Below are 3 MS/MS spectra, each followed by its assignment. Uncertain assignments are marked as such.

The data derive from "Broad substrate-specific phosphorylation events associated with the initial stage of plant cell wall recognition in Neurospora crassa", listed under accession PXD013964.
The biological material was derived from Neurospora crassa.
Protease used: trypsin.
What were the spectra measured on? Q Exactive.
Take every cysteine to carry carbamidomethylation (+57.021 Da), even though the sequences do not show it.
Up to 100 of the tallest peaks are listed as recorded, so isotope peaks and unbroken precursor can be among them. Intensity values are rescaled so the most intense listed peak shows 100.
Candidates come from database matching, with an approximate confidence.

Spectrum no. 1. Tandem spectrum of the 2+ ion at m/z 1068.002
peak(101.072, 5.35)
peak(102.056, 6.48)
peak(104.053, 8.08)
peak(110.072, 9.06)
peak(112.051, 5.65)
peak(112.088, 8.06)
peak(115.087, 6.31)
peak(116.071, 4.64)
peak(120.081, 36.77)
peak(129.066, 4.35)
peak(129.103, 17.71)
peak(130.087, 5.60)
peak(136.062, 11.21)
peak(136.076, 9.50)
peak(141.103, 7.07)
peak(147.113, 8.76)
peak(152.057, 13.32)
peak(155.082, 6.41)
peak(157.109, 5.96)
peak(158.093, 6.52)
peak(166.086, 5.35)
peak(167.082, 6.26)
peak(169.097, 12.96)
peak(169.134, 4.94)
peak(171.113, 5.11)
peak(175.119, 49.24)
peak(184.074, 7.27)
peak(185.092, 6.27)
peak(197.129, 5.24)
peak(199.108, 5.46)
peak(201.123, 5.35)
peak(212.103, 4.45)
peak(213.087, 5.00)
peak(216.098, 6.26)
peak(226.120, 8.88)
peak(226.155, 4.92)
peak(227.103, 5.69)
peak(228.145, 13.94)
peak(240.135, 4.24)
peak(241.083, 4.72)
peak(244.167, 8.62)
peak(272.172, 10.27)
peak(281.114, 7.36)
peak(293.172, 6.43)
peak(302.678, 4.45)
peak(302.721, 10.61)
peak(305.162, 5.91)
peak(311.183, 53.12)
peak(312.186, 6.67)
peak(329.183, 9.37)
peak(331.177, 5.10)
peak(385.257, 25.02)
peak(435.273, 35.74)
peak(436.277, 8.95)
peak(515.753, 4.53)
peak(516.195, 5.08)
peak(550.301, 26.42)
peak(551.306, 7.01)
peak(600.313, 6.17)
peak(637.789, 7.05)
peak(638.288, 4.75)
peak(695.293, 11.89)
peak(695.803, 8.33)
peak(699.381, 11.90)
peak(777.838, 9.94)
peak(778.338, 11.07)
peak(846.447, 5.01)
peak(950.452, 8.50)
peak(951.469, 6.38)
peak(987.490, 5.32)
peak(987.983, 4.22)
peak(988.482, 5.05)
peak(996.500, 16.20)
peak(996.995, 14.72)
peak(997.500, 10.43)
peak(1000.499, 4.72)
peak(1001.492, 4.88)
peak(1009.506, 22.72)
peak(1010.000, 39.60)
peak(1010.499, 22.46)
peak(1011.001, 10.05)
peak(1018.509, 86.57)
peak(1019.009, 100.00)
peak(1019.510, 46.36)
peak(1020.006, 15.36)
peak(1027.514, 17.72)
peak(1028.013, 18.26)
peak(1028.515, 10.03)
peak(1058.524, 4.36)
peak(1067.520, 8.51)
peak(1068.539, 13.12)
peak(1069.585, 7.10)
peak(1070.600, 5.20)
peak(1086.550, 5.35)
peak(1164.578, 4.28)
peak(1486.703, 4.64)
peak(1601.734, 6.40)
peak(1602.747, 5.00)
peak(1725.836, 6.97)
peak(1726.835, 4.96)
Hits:
1. RAT[+79.9663]GTTSQSTLPTSDDLFR picked at isotope +1 (leaning, 70%)
2. RATGTTSQS[+79.9663]TLPTSDDLFR picked at isotope +1 (doubtful, 5%)
3. something else (doubtful, 25%)
Too few site-determining ions to place the modification firmly.
Fragment annotation (top candidate):
1019.009	precursor-98^2 isotope
1018.509	precursor-98^2
311.183	b3-98
175.119	y1
1019.510	precursor-98^2 2nd isotope
120.081	imm. F
435.273	y3
550.301	y4
1020.006	precursor-98^2 3rd isotope
228.145	b2
436.277	y3 isotope
950.452	y8
112.088	imm. R-17
551.306	y4 isotope
1725.836	y16
312.186	b3-98 isotope
158.093	y1-17
1601.734	b16-98
157.109	y1-18
305.162	y2-17
101.072	imm. Q
1086.550	b11-98
516.195	internal-PTSDD
1602.747	b16-98 isotope
1726.835	y16 isotope
1486.703	b15-98
1164.578	y10

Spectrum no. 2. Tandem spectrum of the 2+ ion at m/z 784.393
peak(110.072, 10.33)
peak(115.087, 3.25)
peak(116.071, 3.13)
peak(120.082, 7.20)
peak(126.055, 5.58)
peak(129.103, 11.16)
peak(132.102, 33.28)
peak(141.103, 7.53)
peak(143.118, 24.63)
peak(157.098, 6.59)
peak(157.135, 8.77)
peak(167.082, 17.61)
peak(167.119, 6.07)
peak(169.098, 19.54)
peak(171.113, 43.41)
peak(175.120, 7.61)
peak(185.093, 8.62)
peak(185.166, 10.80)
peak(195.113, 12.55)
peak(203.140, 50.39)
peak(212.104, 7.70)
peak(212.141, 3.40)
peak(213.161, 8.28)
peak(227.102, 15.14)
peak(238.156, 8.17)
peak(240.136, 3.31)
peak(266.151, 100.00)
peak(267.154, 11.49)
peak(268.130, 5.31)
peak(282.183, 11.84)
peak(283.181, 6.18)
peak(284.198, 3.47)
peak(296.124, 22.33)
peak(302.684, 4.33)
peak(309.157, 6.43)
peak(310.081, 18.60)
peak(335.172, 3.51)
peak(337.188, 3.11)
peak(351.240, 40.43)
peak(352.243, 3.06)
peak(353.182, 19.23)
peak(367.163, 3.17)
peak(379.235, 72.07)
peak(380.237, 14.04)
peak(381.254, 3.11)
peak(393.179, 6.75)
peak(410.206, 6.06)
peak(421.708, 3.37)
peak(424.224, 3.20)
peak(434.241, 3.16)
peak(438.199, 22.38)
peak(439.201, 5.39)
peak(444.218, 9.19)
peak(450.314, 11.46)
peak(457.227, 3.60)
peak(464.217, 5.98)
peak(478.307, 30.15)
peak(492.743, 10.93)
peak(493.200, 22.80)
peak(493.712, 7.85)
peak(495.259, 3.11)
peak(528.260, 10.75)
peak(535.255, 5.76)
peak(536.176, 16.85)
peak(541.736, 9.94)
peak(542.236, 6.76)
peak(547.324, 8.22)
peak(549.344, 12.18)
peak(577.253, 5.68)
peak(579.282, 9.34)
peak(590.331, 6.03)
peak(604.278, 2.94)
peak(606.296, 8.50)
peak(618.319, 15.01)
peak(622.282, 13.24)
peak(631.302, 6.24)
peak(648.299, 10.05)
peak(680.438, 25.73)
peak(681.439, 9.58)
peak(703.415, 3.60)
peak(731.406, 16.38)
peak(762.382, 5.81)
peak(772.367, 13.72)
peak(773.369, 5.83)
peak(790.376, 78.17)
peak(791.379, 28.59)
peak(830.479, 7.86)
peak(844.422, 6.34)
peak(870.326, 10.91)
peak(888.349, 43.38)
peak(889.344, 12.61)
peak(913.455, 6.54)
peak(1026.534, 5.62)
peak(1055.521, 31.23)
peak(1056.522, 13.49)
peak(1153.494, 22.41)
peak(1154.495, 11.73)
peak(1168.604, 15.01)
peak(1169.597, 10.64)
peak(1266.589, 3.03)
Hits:
1. AAS[+79.9663]PEPSPAPPAIVAL (confident, 99%)
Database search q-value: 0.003 | Source protein: S-adenosyl-L-methionine-dependent methyltransferase (NCU04909, Q7S3V8) | Position in protein: 26-41 | Protein's organism: Neurospora crassa | Residues the ladder does not order: A1-S3, P4-E5, P6-A9, P10-A12
Fragment annotation:
266.151	internal-PAP
790.376	b9-98
379.235	internal-PPAI
203.140	y2
888.349	b9
132.102	y1
1055.521	b12-98
478.307	internal-PPAIV
791.379	b9-98 isotope
680.438	y7
1153.494	b12
438.199	b5-98
353.182	internal-PSPA
310.081	b3
536.176	b5
1168.604	b13-98
380.237	internal-PPAI isotope
1056.522	b12-98 isotope
622.282	b7-98
549.344	internal-PPAIVA
282.183	internal-PAI
1154.495	b12 isotope
267.154	internal-PAP isotope
1169.597	b13-98 isotope
681.439	y7 isotope
579.282	internal-PEPSPA
547.324	internal-PAPPAI
212.104	b3-98
309.157	b4-98
535.255	b6-98
439.201	b5-98 isotope
284.198	y3-18
115.087	a2
434.241	internal-PAPPA
337.188	internal-APPA
1266.589	b13

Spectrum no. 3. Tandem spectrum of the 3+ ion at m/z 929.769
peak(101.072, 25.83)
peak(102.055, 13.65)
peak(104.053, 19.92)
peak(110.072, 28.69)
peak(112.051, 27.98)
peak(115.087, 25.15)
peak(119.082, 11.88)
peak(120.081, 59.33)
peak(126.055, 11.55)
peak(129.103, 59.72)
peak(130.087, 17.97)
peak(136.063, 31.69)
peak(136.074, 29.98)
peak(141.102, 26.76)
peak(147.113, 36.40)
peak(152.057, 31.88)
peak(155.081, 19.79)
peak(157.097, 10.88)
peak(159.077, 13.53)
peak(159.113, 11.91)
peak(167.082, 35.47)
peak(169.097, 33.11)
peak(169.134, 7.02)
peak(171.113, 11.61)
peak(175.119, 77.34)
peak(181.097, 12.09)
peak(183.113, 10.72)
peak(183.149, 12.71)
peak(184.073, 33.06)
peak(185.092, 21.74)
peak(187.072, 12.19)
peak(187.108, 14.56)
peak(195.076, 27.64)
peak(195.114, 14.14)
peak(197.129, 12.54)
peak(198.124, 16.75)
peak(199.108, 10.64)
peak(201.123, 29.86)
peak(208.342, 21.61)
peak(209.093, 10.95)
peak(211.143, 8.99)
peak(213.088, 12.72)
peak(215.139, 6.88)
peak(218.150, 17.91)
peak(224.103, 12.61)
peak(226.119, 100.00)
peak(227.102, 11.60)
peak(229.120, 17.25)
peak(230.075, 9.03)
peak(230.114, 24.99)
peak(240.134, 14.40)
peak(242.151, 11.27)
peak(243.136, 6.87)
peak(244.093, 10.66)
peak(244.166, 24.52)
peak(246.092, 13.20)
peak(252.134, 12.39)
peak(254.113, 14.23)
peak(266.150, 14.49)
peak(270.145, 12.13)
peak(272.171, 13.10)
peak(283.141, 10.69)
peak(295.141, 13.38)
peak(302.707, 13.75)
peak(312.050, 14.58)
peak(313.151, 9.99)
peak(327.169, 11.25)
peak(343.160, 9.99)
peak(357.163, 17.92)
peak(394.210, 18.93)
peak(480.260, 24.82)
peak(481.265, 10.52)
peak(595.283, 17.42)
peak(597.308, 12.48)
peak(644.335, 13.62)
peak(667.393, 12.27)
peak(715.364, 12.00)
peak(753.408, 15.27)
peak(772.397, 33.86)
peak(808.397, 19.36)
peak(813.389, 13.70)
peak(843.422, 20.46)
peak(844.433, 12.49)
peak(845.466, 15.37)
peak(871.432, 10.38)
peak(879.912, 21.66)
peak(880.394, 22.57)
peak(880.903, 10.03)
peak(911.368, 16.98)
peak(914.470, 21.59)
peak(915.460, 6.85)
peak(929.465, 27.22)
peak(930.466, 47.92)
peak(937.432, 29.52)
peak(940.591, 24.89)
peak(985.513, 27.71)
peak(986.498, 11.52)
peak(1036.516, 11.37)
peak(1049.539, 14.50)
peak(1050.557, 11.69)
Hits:
1. NGS[+79.9663]LASNHSSPLSPQMIAAAGAGISPDR picked at isotope +1 (doubtful, 20%)
2. N[+0.9840]GS[+79.9663]LASNHSSPLSPQMIAAAGAGISPDR (doubtful, 15%)
3. NGSLASNHSS[+79.9663]PLSPQMIAAAGAGISPDR picked at isotope +1 (doubtful, 15%)
4. NGSLASNHSSPLS[+79.9663]PQMIAAAGAGISPDR picked at isotope +1 (doubtful, 10%)
5. something else (tentative, 40%)
Fragment annotation (top candidate):
175.119	y1
772.397	y8
110.072	imm. H
985.513	y11
101.072	imm. Q
914.470	y10
843.422	y9
104.053	imm. M
644.335	y6
844.433	y9 isotope
715.364	y7